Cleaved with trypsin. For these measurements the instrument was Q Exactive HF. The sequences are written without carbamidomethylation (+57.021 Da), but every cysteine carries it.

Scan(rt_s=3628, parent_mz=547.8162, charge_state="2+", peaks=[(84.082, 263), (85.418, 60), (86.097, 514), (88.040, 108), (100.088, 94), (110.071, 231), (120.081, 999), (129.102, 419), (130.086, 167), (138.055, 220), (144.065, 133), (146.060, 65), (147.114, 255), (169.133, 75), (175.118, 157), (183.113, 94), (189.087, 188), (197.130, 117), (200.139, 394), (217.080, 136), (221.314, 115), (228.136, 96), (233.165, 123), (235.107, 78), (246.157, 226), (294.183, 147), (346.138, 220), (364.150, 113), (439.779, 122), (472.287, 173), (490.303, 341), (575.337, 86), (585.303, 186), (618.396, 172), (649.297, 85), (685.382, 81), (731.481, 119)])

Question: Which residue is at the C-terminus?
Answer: Lysine (K).

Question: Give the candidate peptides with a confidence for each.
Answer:
1) DTFIKPVFK (confidence 0.99)

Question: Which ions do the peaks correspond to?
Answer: imm(K-NH3) (84.08) | imm(L/I) (86.10) | a_1 (88.04) | imm(F) (120.08) | y_1-H2O (129.10) | y_1-NH3 (130.09) | y_1 (147.11) | internal PV-CO (169.13) | a_2 (189.09) | internal PV (197.13) | b_2 (217.08) | y_2 (294.18) | b_3-H2O (346.14) | b_3 (364.15) | y_7 2+ (439.78) | y_4 (490.30) | y_5 (618.40) | y_6 (731.48)

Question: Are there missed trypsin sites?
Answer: None.

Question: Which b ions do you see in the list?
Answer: b2 and b3.

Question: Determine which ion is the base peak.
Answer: That's imm(F) at m/z 120.081, in other words the immonium ion of phenylalanine.

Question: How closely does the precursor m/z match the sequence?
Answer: By calculation the m/z is 547.8159, which means an error of +0.6 ppm.